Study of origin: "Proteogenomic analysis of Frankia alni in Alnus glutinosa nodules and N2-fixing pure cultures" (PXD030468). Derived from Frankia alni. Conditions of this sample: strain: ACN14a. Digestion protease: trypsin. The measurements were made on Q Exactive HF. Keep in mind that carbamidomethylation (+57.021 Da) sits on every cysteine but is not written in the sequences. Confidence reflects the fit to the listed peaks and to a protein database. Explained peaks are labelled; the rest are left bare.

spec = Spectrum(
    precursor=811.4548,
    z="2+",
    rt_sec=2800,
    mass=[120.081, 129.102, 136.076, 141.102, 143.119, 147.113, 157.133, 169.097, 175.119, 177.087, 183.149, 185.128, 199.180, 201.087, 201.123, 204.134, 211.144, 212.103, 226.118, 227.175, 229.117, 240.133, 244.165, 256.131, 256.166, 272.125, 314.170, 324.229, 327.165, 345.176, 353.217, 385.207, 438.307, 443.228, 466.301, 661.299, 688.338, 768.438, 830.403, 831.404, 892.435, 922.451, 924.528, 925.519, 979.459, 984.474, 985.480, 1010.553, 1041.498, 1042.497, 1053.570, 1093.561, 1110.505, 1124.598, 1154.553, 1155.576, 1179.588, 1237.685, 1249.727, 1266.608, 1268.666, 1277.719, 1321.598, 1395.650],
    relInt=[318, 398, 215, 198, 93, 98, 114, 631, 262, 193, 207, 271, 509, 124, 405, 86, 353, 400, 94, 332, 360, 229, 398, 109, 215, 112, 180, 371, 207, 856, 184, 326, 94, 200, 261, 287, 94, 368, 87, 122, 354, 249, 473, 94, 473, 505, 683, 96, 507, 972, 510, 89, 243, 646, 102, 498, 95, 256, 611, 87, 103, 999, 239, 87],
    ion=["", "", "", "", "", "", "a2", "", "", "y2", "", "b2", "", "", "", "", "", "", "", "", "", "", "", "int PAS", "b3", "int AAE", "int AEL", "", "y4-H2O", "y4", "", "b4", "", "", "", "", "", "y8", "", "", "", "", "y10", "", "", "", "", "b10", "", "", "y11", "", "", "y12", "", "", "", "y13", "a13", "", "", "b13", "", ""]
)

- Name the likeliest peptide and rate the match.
  LAAELAEGVRAPVPASA
Estimated confidence: high, 90%

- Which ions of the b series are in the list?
  b2, b3, b4, b10 and b13.

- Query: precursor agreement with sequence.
  The calculated m/z is 811.4490, so the error is +7.1 ppm.

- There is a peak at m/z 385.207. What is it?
  The ion at m/z 385.207 is b4, corresponding to the first 4 residues (LAAE), charge 1+.